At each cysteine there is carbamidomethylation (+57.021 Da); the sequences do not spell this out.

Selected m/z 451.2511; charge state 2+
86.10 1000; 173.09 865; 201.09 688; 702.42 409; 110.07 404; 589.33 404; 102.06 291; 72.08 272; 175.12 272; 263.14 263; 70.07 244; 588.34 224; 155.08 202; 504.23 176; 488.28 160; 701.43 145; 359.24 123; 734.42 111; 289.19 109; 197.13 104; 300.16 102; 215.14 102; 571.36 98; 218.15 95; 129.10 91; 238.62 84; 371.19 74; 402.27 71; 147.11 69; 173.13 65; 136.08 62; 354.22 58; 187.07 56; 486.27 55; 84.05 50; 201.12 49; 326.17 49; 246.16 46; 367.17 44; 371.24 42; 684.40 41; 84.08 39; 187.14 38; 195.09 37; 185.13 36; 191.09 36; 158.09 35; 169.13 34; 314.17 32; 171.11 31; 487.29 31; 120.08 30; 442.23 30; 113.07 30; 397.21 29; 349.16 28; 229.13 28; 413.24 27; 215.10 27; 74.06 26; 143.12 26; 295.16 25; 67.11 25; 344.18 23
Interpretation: AELGELAAK (99%)
Modifications: none
Chemical formula: C39H68N10O14
Theoretical neutral mass: 900.4916 Da
Matched intensity: 49%
Bond coverage: 7 of 8
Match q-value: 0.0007
Protein's organism: Streptomyces rimosus
Observed mass: 900.488 Da
Order not fixed by the main ion series: A1-E2
Peak labels:
147.11 y1 +K
218.15 y2 +A
289.19 y3 +A
402.27 y4 +L
588.34 y6 +GE
701.43 y7 +L
201.09 b2 +AE
314.17 b3 +L
371.19 b4 +G
129.10 y1-H2O
201.12 y2-NH3
173.09 a2
143.12 LG-CO internal
171.11 LG internal
185.13 LA internal
187.07 GE internal
300.16 ELG internal
413.24 LGEL internal
84.05 immonium E-H2O
84.08 immonium K-NH3
86.10 immonium L/I
102.06 immonium E

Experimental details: Organism of origin: Streptomyces rimosus subsp. rimosus. The sample: material: cells. The digestion used trypsin. The data come from Q Exactive HF. Fragment m/z values are singly charged equivalents where a charge could be assigned, and as recorded otherwise.